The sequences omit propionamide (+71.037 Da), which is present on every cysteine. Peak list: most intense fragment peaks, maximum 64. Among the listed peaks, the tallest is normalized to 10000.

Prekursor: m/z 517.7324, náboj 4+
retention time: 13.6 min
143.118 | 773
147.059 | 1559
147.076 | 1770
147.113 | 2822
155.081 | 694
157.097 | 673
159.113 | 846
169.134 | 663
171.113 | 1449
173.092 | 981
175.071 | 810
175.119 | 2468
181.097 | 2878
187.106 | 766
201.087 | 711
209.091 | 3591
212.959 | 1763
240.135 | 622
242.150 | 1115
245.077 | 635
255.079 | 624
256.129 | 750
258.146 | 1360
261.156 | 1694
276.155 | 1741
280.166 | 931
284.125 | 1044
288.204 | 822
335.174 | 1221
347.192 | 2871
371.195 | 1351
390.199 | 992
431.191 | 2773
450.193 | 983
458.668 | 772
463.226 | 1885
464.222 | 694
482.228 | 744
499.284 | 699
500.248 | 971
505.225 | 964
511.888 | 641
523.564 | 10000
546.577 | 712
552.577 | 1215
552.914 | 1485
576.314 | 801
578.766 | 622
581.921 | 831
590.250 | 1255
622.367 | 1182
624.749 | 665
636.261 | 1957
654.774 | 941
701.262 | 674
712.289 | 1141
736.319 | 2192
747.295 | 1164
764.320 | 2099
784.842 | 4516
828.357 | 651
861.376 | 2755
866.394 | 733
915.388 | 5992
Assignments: 147.113 [y1 +K], 261.156 [y2 +N], 390.199 [y3 +E], 505.225 [y4 +D], 450.193 [y8++], 578.766 [y10++ +KE], 736.319 [y13++ +GEE], 784.842 [y14++ +P], 523.564 [y14+++], 828.357 [y15++ +S], 552.577 [y15+++], 209.091 [b2-H2O], 482.228 [b5-H2O], 284.125 [PGE internal], 371.195 [PVSS internal], 552.914 [y15+++ 13C]
Peptide: EPVSSPGEEKEGEHADENK
Conf.: 99%
PTMs: none | Monoisotopic mass: 2066.9029 Da | Protein's organism: Bos taurus | Neutral mass: 2066.900 Da | Order not shown by the fragments: E1-S4, G7-E9, K10-E11, G12-A15

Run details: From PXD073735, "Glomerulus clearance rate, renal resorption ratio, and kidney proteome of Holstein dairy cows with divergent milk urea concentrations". The sample was prepared from Bos taurus. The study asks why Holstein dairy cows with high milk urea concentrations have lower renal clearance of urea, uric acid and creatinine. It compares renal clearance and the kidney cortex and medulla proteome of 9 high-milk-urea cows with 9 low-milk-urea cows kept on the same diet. The enzyme used for digestion was trypsin. Run on Q Exactive HF.